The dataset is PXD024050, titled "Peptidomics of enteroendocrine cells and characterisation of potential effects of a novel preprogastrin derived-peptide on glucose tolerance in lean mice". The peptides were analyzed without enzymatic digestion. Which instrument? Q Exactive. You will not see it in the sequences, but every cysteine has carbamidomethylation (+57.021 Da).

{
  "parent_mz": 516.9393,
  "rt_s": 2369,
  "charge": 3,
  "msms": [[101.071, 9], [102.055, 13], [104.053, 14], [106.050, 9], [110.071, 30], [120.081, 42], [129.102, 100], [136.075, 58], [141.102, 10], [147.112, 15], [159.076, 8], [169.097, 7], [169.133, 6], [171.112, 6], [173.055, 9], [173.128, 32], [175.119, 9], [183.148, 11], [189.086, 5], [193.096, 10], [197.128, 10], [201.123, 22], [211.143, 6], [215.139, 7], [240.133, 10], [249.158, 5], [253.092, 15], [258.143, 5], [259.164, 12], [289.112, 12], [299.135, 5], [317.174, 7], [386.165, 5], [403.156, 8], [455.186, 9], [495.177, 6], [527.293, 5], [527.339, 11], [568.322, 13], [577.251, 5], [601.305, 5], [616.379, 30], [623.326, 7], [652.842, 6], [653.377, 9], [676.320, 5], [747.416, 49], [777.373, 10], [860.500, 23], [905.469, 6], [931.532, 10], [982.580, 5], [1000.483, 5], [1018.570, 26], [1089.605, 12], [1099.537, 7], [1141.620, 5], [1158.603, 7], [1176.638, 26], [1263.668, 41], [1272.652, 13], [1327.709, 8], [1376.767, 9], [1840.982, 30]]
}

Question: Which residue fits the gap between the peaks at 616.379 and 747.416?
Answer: The gap comes to 131.037. The residue that fits is methionine (M), residue mass 131.040.

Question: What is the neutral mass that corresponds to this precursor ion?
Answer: M = (m/z − 1.00728) × 3 = 1547.796 Da.

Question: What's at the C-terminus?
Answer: Lysine, K.

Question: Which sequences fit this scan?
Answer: GDLSSASAIMGNAKVK
Probability: 99%
Other contenders: -

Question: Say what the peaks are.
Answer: 104.053 (immonium M); 129.102 (y1-H2O); 147.112 (y1); 173.055 (b2); 258.143 (a3); 616.379 (y6); 747.416 (y7); 860.500 (y8); 931.532 (y9); 1018.570 (y10); 1089.605 (y11); 1176.638 (y12); 1263.668 (y13)

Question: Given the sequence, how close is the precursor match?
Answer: A theoretical m/z of 516.9399 puts the error at -1.1 ppm.

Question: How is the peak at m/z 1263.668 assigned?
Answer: That's y13 at m/z 1263.668, in other words the last 13 residues (SSASAIMGNAKVK), charge 1+.

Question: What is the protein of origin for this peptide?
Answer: Hemoglobin subunit beta-1 (Hbb-b1, P02088), residues 47 to 62; number of other genes with the same peptide: 3.